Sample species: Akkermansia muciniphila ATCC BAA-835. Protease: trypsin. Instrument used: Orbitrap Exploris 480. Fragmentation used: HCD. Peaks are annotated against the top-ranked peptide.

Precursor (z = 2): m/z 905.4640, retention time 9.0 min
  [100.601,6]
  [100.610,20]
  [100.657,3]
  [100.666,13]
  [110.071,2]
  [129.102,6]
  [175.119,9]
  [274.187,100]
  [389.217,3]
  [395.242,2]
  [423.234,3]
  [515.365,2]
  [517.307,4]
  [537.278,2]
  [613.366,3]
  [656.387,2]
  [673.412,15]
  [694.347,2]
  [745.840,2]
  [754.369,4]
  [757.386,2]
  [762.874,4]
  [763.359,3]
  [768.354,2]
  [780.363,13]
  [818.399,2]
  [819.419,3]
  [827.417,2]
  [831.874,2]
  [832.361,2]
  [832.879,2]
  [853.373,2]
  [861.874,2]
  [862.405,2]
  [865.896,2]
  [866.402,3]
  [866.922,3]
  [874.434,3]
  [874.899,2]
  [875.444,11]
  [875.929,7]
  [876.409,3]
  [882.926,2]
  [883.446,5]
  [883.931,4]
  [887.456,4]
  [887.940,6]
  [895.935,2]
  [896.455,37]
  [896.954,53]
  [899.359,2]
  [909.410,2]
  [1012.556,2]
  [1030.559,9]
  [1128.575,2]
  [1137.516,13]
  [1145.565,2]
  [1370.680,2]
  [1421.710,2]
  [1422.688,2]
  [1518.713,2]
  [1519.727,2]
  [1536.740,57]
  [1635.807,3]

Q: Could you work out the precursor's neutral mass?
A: (m/z − 1.00728) × 2 = 1808.913 Da.

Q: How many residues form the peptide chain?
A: Length: 15 residues.

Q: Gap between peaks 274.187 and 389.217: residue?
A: Taking the difference yields 115.030, in agreement with aspartate (D), residue mass 115.027.

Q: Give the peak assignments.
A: 175.119 -> y_1 +R, 274.187 -> y_2 +V, 389.217 -> y_3 +D, 517.307 -> y_4 +K, 673.412 -> y_5 +R, 1030.559 -> y_8 +EID, 694.347 -> y_11^2+ +NQD, 762.874 -> y_12^2+ +H, 819.419 -> y_13^2+ +L, 423.234 -> b_4, 537.278 -> b_5 +N, 780.363 -> b_7 +QD, 909.410 -> b_8 +E, 1137.516 -> b_10 +ID, 1421.710 -> b_12 +RK, 1536.740 -> b_13 +D, 1635.807 -> b_14 +V, 818.399 -> b_14^2+, 656.387 -> y_5-NH3, 1012.556 -> y_8-H2O, 754.369 -> y_12-NH3^2+, 395.242 -> a_4, 896.455 -> p-H2O^2+, 896.954 -> p-NH3^2+, 110.071 -> H immonium

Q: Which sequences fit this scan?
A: ATLHNQDEIDRKDVR (prob. 0.99)

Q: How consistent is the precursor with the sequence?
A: The calculated m/z comes out at 905.4637, for an error of +0.3 ppm.